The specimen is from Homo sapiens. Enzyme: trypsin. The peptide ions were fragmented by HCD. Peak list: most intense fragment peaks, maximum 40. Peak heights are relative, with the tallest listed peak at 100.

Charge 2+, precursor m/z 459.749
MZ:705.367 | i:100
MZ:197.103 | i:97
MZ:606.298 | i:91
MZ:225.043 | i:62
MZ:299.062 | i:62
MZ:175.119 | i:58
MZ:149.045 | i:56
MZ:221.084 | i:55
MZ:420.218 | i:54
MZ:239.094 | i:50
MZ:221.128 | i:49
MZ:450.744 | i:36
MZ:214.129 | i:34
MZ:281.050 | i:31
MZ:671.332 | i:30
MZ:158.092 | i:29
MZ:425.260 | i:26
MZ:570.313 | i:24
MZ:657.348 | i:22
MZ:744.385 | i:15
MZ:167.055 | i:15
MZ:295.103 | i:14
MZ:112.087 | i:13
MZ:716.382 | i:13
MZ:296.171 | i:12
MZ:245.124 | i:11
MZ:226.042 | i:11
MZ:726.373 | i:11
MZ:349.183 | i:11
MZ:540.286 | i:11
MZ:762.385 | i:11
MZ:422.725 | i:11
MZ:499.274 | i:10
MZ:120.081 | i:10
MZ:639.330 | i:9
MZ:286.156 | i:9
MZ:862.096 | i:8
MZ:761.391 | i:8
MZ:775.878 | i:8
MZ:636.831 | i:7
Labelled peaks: imm. R-NH3 = 112.087, y1-NH3 = 158.092, y1 = 175.119, b2-NH3 = 197.103, b2 = 214.129, y2-NH3 = 245.124, internal VW = 286.156, b3-NH3 = 296.171, y3 = 349.183, y4 = 420.218, y7-NH3²⁺ = 422.725, precursor-H2O²⁺ = 450.744, b4 = 499.274, b5 = 570.313, y5 = 606.298, b6-H2O = 639.330, b6 = 657.348, y6 = 705.367, a7 = 716.382, b7-H2O = 726.373, b7 = 744.385
Peptide call: GRVWASSR
Confidence: high, 99%
Calculated monoisotopic mass: 917.4831 Da; Intensity explained: 56%; Bond coverage: 6 of 7; Organism: Homo sapiens